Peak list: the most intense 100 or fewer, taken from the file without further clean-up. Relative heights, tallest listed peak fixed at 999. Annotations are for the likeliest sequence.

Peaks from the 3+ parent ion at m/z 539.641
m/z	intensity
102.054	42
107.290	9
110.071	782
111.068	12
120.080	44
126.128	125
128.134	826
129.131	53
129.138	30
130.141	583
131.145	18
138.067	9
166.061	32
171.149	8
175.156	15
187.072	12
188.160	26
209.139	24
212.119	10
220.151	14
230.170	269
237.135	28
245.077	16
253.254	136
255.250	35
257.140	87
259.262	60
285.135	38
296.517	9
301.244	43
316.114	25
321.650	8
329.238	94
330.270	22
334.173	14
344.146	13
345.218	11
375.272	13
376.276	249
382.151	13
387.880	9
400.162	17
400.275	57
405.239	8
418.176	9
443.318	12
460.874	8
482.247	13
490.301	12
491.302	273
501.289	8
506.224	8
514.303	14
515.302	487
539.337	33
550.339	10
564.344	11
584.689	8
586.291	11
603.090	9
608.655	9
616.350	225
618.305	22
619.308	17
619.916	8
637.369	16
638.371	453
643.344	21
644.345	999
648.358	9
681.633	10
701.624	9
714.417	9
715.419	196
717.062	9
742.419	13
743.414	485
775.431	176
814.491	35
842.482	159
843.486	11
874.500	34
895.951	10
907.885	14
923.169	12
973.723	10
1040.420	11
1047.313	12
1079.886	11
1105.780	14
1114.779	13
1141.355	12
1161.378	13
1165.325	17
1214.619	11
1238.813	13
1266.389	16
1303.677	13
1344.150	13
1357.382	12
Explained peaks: y1 +K(tmt) at 376.276, y2 +D at 491.302, y3 +F at 638.371, y4 +H at 775.431, y5 +V at 874.500, b1 +(tmt)-V at 329.238, b2 +A at 400.275, b3 +D at 515.302, b4 +E at 644.345, b5 +V at 743.414, b6 +V at 842.482, a1 at 301.244, a4 at 616.350, a5 at 715.419, a6 at 814.491, int AD at 187.072, int VH-CO at 209.139, int VH at 237.135, int DE at 245.077, int HF-CO at 257.140, int HF at 285.135, int ADE at 316.114, int DEV at 344.146, int HFD at 400.162, E immonium at 102.054, H immonium at 110.071, F immonium at 120.080, cleaved tag at 230.170, reporter at 126.128, reporter at 128.134, reporter at 129.131, reporter at 129.138, reporter at 130.141, reporter at 131.145, b6 isotope at 843.486
Possible sequences: {"(tmt)-VADEVVHFDK(tmt)": "99%"}
Mods: a TMT 6/10/11-plex tag on the N-terminus and a TMT 6/10/11-plex tag on K10; Formula: C68[13C]8H119N15[15N]2O21; Matched intensity: 87%; Bond coverage: 9 of 9; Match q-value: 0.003; Protein match: C1q domain-containing protein (MGAL_10B068460, A0A8B6BRR3); Measured neutral mass: 1615.901 Da; Cleavage: one end was not made by the enzyme

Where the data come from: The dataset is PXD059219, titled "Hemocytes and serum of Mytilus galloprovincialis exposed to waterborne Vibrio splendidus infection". Sample from Mytilus galloprovincialis. The protease here was trypsin. The mass spectrometer used for acquisition was LTQ Orbitrap Elite.